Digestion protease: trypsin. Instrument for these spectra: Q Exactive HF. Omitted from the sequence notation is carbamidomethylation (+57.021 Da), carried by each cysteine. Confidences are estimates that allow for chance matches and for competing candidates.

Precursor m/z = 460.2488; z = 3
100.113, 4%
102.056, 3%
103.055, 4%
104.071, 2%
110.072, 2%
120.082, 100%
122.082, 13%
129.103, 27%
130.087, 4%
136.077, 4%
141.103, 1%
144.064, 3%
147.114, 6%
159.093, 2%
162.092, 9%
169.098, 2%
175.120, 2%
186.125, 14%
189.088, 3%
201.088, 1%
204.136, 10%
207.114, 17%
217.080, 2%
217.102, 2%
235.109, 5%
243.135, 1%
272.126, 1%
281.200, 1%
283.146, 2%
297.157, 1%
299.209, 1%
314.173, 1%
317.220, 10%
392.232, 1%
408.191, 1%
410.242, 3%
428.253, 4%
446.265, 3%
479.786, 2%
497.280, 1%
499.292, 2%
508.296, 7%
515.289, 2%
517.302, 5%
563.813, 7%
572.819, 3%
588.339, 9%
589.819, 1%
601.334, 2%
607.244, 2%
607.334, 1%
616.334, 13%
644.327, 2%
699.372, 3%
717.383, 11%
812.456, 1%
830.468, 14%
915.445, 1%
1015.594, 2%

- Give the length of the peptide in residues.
  It has 13 residues.

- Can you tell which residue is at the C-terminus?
  Lysine (K).

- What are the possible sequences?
  1. FSEGKLEAAELGK, 99%

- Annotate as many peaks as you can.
  102.056: immonium E
120.082: immonium F
129.103: y1-18
130.087: y1-17
147.114: y1
186.125: y2-18
201.088: EA internal
204.136: y2
207.114: a2
235.109: b2
243.135: LE internal
272.126: EAA internal
299.209: y3-18
314.173: LEA internal
317.220: y3
428.253: y4-18
446.265: y4
479.786: y9^2
499.292: y5-18
508.296: y10^2
517.302: y5
563.813: y11-18^2
572.819: y11^2
588.339: y6
607.334: y12-18^2
616.334: y12^2
699.372: y7-18
717.383: y7
812.456: y8-18
830.468: y8
1015.594: y10

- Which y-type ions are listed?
  y1, y2, y3, y4, y5, y6, y7, y8, y9, y10, y11 and y12.

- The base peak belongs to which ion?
  m/z 120.082: immonium F, the immonium ion of phenylalanine.